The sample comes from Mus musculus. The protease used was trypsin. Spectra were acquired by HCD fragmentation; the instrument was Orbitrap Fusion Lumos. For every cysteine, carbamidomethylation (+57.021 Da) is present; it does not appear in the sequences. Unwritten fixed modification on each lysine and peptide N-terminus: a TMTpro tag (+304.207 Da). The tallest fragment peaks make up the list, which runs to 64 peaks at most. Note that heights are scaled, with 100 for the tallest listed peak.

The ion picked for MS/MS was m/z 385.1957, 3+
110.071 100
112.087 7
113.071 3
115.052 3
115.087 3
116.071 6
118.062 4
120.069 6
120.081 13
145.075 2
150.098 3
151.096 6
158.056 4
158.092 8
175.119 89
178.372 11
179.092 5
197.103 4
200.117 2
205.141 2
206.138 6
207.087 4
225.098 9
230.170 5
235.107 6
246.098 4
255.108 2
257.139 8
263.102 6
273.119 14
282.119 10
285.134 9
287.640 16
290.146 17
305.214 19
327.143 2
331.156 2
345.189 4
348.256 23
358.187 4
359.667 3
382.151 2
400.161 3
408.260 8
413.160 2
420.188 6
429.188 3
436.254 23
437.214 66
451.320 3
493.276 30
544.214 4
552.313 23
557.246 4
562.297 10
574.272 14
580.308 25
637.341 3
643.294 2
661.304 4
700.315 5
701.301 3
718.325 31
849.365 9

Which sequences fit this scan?
MGSHFDR
Probability: 0.99

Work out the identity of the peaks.
110.071 is immonium H | 175.119 is y_1 | 437.214 is y_3 | 718.325 is y_6 | 493.276 is b_2 | 580.308 is b_3 | 436.254 is b_1 | 552.313 is a_3 | 305.214 is tag ion | 290.146 is y_2 | 287.640 is y_4++ | 574.272 is y_4 | 273.119 is y_2-NH3 | 120.081 is immonium F | 282.119 is int. GSH | 562.297 is b_3-H2O | 285.134 is int. HF | 225.098 is int. SH | 158.092 is y_1-NH3 | 408.260 is a_1 | 257.139 is int. HF-CO | 112.087 is immonium R-NH3 | 235.107 is int. FD-CO | 263.102 is int. FD | 420.188 is y_3-NH3 | 700.315 is y_6-H2O | 207.087 is int. SH-H2O | 661.304 is y_5 | 557.246 is y_4-NH3 | 197.103 is int. SH-CO | 359.667 is y_6++ | 429.188 is int. GSHF | 400.161 is int. HFD | 701.301 is y_6-NH3 | 643.294 is y_5-H2O | 331.156 is y_5++